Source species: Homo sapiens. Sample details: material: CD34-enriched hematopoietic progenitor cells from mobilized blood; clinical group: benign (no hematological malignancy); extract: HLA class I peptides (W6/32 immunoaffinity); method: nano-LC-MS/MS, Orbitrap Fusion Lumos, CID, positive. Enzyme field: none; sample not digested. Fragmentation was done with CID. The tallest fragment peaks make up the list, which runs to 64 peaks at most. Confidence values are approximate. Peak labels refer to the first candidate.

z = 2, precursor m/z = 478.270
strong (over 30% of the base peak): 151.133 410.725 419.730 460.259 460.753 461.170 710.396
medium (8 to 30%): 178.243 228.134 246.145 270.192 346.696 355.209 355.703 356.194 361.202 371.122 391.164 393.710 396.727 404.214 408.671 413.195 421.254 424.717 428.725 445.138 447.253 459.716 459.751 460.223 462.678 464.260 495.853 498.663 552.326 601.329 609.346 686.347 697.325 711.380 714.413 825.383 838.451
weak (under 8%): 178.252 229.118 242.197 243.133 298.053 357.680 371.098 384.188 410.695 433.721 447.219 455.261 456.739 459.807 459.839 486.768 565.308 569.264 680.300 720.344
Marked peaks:
| m/z | ion |
|---|---|
| 246.145 | y2 +QV |
| 404.214 | y4 +GT |
| 686.347 | y7 +PNA |
| 270.192 | b2 +RL |
| 552.326 | b5 +PNA |
| 609.346 | b6 +G |
| 710.396 | b7 +T |
| 355.703 | b7^2+ |
| 838.451 | b8 +Q |
| 419.730 | b8^2+ |
| 228.134 | y2-18 |
| 229.118 | y2-17 |
| 464.260 | b4-17 |
| 346.696 | b7-18^2+ |
| 410.725 | b8-18^2+ |
| 242.197 | a2 |
| 569.264 | internal PNAGTQ |
Assignment: RLPNAGTQV
Reliability: very strong
Calculated monoisotopic mass: 954.5247 Da | Explained intensity: 39% | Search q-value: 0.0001 | Protein: Integrin alpha-6 (ITGA6, P23229) | Residues: 1028-1036